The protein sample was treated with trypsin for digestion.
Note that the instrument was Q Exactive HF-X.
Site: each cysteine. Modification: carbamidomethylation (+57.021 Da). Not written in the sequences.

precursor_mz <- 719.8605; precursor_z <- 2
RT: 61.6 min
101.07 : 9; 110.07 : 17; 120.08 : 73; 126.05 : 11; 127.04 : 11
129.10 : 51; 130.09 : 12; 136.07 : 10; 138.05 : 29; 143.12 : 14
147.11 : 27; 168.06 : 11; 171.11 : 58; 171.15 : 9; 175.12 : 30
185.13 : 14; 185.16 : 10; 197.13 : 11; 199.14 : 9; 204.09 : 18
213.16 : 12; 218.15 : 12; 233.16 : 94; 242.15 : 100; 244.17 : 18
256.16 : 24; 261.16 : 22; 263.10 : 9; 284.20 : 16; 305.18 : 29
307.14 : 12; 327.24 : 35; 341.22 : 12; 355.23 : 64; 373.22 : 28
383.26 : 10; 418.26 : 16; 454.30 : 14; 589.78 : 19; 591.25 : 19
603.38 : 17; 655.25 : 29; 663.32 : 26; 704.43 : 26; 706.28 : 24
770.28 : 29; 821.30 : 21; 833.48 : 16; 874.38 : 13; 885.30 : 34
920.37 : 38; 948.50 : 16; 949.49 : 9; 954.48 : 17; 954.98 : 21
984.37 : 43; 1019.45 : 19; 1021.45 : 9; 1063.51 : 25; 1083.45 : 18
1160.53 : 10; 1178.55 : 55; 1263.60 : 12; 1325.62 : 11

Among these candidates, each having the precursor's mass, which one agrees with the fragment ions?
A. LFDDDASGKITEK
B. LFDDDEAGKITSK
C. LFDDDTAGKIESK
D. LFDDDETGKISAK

D; LFDDDETGKISAK. b and y ions with a match: 9 for A, 10 for B, 9 for C and 15 for D.

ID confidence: 0.90
Annotation:
120.08,imm F
129.10,y1-H2O
130.09,y1-NH3
147.11,y1
218.15,y2
233.16,a2
261.16,b2
305.18,y3
418.26,y4
589.78,y11++
603.38,y6
663.32,y12++
704.43,y7
833.48,y8
948.50,y9
1021.45,b9
1063.51,y10
1160.53,y11-H2O
1178.55,y11
1325.62,y12